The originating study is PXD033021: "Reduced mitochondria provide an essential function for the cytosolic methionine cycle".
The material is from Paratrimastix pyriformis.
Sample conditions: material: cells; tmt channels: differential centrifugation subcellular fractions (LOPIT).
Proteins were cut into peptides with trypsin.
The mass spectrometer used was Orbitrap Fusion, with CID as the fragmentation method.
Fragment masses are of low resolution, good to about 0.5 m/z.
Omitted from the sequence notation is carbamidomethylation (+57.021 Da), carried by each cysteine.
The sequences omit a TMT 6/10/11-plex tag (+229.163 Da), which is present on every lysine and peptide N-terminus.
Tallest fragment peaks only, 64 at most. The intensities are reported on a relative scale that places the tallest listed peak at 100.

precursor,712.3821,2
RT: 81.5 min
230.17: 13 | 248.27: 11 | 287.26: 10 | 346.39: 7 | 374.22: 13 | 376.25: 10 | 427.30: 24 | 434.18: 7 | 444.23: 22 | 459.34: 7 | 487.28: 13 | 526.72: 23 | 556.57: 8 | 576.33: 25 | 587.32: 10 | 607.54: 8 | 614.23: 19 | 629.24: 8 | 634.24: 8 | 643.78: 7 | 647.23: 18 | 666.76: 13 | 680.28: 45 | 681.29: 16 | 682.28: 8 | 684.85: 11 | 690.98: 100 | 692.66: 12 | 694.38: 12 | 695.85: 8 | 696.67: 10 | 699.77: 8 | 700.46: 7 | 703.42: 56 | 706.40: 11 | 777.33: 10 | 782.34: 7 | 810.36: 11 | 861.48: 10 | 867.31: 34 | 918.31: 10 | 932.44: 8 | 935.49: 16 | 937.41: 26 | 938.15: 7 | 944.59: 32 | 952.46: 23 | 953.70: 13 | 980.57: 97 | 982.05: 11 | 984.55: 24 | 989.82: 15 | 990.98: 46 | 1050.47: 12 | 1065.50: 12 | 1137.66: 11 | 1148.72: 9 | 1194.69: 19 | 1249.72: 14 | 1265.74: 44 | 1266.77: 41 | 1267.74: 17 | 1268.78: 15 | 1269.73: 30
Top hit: GSICYGLPATR
Match confidence: 0.99
Mods: only the fixed ones; Elemental formula: C59[13C]4H103N16[15N]O18S; Precursor mass error: +0.3 ppm; Explained intensity: 33%; Cleavages seen: 8 of 10; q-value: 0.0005; Measured neutral mass: 1422.750 Da
Explained peaks:
230.17: 13 "n/a" | 248.27: 11 "n/a" | 287.26: 10 "b1" | 346.39: 7 "n/a" | 374.22: 13 "b2" | 376.25: 10 "n/a" | 427.30: 24 "n/a" | 434.18: 7 "n/a" | 444.23: 22 "y4" | 459.34: 7 "a3" | 487.28: 13 "b3" | 526.72: 23 "n/a" | 556.57: 8 "n/a" | 576.33: 25 "n/a" | 587.32: 10 "n/a" | 607.54: 8 "n/a" | 614.23: 19 "y6" | 629.24: 8 "b4-H2O" | 634.24: 8 "n/a" | 643.78: 7 "n/a" | 647.23: 18 "b4" | 666.76: 13 "n/a" | 680.28: 45 "n/a" | 681.29: 16 "n/a" | 682.28: 8 "n/a" | 684.85: 11 "n/a" | 690.98: 100 "n/a" | 692.66: 12 "n/a" | 694.38: 12 "n/a" | 695.85: 8 "n/a" | 696.67: 10 "n/a" | 699.77: 8 "n/a" | 700.46: 7 "n/a" | 703.42: 56 "parent-H2O++" | 706.40: 11 "n/a" | 777.33: 10 "y7" | 782.34: 7 "a5" | 810.36: 11 "b5" | 861.48: 10 "n/a" | 867.31: 34 "b6" | 918.31: 10 "n/a" | 932.44: 8 "n/a" | 935.49: 16 "n/a" | 937.41: 26 "y8" | 938.15: 7 "n/a" | 944.59: 32 "n/a" | 952.46: 23 "a7" | 953.70: 13 "n/a" | 980.57: 97 "b7" | 982.05: 11 "n/a" | 984.55: 24 "n/a" | 989.82: 15 "n/a" | 990.98: 46 "n/a" | 1050.47: 12 "y9" | 1065.50: 12 "n/a" | 1137.66: 11 "n/a" | 1148.72: 9 "n/a" | 1194.69: 19 "n/a" | 1249.72: 14 "b10" | 1265.74: 44 "n/a" | 1266.77: 41 "n/a" | 1267.74: 17 "n/a" | 1268.78: 15 "n/a" | 1269.73: 30 "n/a"